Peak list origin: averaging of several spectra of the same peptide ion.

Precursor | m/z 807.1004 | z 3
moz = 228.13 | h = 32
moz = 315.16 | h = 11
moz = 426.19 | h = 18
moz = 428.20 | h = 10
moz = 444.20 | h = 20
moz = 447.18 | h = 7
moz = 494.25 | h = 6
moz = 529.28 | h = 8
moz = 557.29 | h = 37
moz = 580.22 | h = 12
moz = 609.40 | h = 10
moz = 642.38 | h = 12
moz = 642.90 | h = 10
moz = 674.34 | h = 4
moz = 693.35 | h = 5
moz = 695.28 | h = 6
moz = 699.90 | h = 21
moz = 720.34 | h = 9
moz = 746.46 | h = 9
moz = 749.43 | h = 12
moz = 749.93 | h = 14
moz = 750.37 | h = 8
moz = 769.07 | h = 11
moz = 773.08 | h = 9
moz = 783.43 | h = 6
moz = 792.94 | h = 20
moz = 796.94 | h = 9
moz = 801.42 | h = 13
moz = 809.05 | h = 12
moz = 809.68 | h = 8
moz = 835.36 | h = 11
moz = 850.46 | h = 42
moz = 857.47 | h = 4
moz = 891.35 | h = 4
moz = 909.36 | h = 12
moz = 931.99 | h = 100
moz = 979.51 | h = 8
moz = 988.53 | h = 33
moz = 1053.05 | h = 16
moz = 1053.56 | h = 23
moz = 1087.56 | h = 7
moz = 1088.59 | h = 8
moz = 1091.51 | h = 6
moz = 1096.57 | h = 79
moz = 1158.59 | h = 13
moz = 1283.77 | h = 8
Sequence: NISEIYDSVDPEVVLHILVHK [0.99]
Formula: C110H175N27O34
Monoisotopic mass: 2418.2795 Da
Peak labels:
b2 228.13
b3 315.16
b4-H2O 426.19
b4 444.20
a5 529.28
b5 557.29
y5 609.40
y11²⁺ 642.38
y12²⁺ 699.90
b6 720.34
y6 746.46
y13²⁺ 749.43
y13²⁺ iso1 749.93
y20³⁺ 769.07
y14²⁺ 792.94
precursor-NH3³⁺ 801.42
b7 835.36
y15²⁺ 850.46
y16²⁺ 931.99
y17-H2O²⁺ 979.51
y17²⁺ 988.53
y18²⁺ 1053.05
y18²⁺ iso1 1053.56
y19-H2O²⁺ 1087.56
y19²⁺ 1096.57
y11 1283.77

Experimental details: Source organism: Zea mays. The method of fragmentation was CID.